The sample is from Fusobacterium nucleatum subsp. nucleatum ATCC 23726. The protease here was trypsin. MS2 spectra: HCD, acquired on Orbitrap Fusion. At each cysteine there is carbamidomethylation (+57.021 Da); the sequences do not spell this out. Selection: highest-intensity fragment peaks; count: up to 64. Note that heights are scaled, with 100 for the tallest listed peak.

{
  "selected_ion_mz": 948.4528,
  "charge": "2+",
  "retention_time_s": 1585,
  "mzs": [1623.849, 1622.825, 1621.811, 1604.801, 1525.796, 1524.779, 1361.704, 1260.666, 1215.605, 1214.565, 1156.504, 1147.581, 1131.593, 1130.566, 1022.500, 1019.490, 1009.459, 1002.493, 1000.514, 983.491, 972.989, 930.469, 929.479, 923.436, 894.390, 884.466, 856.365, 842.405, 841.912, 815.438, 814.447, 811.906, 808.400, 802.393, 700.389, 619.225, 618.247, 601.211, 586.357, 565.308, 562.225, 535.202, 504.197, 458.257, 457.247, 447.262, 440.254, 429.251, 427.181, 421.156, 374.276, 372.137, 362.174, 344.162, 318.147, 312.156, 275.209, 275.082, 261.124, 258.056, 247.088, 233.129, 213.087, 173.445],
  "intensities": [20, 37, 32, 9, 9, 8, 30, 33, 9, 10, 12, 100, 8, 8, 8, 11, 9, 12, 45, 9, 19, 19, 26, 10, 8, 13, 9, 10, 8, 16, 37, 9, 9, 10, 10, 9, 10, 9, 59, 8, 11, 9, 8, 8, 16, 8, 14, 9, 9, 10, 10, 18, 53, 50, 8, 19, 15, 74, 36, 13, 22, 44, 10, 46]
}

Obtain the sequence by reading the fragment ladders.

Precursor (2+) at m/z 948.4528: neutral mass 1894.891 Da.

y ions, from the C-terminus, starting at water plus a proton (19.018):
y2 275.209: +256.191 = possibly K + K
y3 374.276: +99.067 = V
y5 586.357: +212.081 = possibly D + P (order not shown)
y7 814.447: +228.090 = possibly M + P, or N + N (order not shown)
y8 929.479: +115.032 = D
y9 1000.514: +71.035 = A
y10 1147.581: +147.067 = F
y11 1260.666: +113.085 = L/I
y12 1361.704: +101.038 = T
y13 1524.779: +163.075 = Y
MH+ exceeds the last y ion by 371.12, corresponding to an unassigned stretch

b series | from N-terminus | start H+ (1.007):
b2 275.082: +274.075 = possibly C(+57.02) + N (order not shown)
b3 372.137: +97.055 = P
b4 535.202: +163.065 = Y

Partial sequence: (274.075 Da)PYTLFAD(228.090 Da)(212.081 Da)V(256.191 Da). I and L are not distinguished.

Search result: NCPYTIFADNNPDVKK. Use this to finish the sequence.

Gap 274.075 -> NC(cam) (274.074)
Gap 228.090 -> NN (228.086)
Gap 212.081 -> PD (212.080)
Gap 256.191 -> KK (256.190)
The whole peptide comes to 1894.888 Da, against 1894.891 measured.

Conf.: 0.99
Fragment assignments: 213.087 internal PD | 233.129 internal PY-CO | 247.088 a(2) | 258.056 b(2)-NH3 | 261.124 internal PY | 275.082 b(2) | 275.209 y(2) | 312.156 internal PDV | 344.162 internal PYT-H2O | 362.174 internal PYT | 372.137 b(3) | 374.276 y(3) | 421.156 internal CPY | 440.254 internal PDVK | 535.202 b(4) | 586.357 y(5) | 618.247 b(5)-H2O | 619.225 b(5)-NH3 | 814.447 y(7) | 929.479 y(8) | 983.491 y(9)-NH3 | 1000.514 y(9) | 1130.566 y(10)-NH3 | 1147.581 y(10) | 1260.666 y(11) | 1361.704 y(12) | 1524.779 y(13) | 1604.801 y(14)-NH3 | 1621.811 y(14) | 1622.825 y(14) 13C